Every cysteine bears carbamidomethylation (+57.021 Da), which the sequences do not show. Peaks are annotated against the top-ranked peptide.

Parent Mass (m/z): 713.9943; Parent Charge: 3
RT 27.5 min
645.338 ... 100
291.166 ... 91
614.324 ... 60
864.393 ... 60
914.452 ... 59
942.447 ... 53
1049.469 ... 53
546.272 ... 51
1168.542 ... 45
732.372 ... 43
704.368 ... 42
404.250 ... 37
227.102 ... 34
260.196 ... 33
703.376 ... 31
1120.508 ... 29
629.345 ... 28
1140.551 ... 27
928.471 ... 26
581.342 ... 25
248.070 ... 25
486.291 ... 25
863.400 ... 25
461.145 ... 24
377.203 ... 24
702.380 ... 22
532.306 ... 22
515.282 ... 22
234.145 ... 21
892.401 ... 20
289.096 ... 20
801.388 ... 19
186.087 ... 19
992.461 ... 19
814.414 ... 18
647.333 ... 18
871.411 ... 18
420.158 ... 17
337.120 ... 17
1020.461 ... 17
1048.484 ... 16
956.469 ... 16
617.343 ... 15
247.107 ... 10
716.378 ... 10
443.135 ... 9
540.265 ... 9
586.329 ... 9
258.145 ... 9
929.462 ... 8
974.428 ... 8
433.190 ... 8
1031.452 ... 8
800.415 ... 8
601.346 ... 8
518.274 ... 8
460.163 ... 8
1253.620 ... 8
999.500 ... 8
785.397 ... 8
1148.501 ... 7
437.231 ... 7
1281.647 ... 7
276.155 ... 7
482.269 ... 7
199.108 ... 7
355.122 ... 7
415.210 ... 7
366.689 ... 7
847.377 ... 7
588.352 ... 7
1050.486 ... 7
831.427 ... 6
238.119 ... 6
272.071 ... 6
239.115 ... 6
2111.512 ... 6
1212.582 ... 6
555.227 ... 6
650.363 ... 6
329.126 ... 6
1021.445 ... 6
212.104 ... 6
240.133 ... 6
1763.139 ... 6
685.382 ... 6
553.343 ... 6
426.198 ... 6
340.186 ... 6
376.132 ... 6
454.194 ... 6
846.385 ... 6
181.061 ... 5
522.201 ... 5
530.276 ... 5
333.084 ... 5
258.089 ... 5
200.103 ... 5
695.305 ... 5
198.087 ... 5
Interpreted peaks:
234.145 y2
258.145 y5-NH3++
291.166 y3
333.084 internal CGN(deam)
366.689 b6++
376.132 internal SCQ
404.250 y4
433.190 b3
461.145 internal QCGN(deam)
482.269 b4-CH4SO
515.282 y5-NH3
518.274 a4
532.306 y5
546.272 b4
581.342 b5-CH4SO
617.343 a5
645.338 b5
647.333 y6
732.372 b6
846.385 y8-H2O
864.393 y8
892.401 b7
974.428 y9-H2O
992.461 a8
1020.461 b8
1031.452 y10-H2O
1049.469 y10
1120.508 y11
1212.582 b11-CH4SO
Possible sequences:
- M(ox)REIVSCQAGQCGN(deam)QIGSK - 95%
Mass error: +4.8 ppm
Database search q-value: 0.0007
Stretches of unproven order: M1-E3, G10-Q11, C12-G13, S18-K19

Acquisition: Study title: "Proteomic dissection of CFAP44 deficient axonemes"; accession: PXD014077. Species: Leishmania mexicana MHOM/GT/2001/U1103. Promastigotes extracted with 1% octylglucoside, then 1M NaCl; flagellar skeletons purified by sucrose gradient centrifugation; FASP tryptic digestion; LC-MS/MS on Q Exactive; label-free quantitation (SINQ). Experimental condition: strain: MHOM/GT/2001/U1103 Cas9 T7; material: flagellar skeletons (axonemes) of promastigotes; genotype: parental (Cas9 T7); extract: detergent- and salt-insoluble flagellar skeleton fraction. Digestion of the proteins employed trypsin. MS2 spectra: HCD, acquired on Q Exactive.